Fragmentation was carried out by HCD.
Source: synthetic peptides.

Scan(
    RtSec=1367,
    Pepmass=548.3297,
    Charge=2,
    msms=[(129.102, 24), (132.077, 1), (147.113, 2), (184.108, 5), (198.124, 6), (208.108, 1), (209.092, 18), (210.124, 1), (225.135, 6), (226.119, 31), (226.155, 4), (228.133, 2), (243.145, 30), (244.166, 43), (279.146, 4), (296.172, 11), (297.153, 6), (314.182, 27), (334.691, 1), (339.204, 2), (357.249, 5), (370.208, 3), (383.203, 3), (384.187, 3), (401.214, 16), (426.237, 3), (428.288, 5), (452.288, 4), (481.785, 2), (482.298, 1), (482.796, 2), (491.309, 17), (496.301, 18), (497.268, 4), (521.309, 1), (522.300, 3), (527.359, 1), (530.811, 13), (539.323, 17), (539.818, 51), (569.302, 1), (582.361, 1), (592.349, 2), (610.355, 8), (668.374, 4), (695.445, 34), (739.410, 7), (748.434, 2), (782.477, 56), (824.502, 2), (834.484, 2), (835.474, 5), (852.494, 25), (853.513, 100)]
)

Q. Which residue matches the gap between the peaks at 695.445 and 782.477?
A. The gap amounts to 87.032; the matching residue is serine (S) at residue mass 87.032.

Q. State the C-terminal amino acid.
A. The residue is lysine (K).

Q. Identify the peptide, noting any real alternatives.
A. NKASPAVALPK 0.99

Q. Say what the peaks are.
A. 147.113 -> y1, 244.166 -> y2, 357.249 -> y3, 428.288 -> y4, 527.359 -> y5, 695.445 -> y7, 782.477 -> y8, 853.513 -> y9, 491.309 -> y10 2+, 243.145 -> b2, 314.182 -> b3, 401.214 -> b4, 569.302 -> b6, 668.374 -> b7, 334.691 -> b7 2+, 739.410 -> b8, 370.208 -> b8 2+, 852.494 -> b9, 129.102 -> y1-H2O, 226.155 -> y2-H2O, 482.298 -> y10-H2O 2+, 482.796 -> y10-NH3 2+, 225.135 -> b2-H2O, 226.119 -> b2-NH3, 296.172 -> b3-H2O, 297.153 -> b3-NH3, 383.203 -> b4-H2O, 384.187 -> b4-NH3, 834.484 -> b9-H2O, 835.474 -> b9-NH3, 824.502 -> a9, 539.323 -> prec-H2O 2+, 539.818 -> prec-NH3 2+, 339.204 -> int(PAVA), 452.288 -> int(PAVAL)